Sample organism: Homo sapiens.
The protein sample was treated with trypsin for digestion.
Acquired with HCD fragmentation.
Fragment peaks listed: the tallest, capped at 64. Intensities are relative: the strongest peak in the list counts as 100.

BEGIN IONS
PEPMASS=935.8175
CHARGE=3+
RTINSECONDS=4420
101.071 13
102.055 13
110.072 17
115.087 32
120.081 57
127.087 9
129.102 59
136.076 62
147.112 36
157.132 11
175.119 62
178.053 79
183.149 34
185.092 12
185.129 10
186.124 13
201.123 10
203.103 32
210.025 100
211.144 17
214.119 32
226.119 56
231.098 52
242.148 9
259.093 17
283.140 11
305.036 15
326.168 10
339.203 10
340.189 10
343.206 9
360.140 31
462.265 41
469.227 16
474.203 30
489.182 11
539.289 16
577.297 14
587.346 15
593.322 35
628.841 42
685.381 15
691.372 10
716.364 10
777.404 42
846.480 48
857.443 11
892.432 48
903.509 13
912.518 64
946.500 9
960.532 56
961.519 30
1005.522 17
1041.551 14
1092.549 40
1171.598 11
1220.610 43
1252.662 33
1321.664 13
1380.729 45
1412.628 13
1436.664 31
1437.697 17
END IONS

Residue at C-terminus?
Arginine, written R.

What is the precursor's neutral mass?
2804.431 Da = 3 × (m/z − 1.00728).

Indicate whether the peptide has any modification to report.
No, none.

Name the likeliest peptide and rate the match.
  RPPTSPPLGGPQALDTGASLDSLDSLSR | 0.99

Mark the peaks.
175.119: y1
462.265: y4
577.297: y5
777.404: y7
892.432: y8
1005.522: y9
1092.549: y10
1220.610: y12
1321.664: y13
1436.664: y14
539.289: b5
846.480: b8
903.509: b9
960.532: b10
593.322: b12 2+
628.841: b13 2+
685.381: b14 2+
857.443: b18 2+
716.364: b7-NH3
283.140: int(GPQ)
101.071: immonium Q

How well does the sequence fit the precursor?
By calculation the m/z is 935.8174, which means an error of +0.1 ppm.

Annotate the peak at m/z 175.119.
At m/z 175.119 the ion is y1, which denotes the last residue (R), charge 1+.

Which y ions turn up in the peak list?
y1, y4, y5, y7, y8, y9, y10, y12, y13 and y14.

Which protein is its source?
A disintegrin and metalloproteinase with thrombospondin motifs 2 (ADAMTS2, O95450), residues 214 to 241.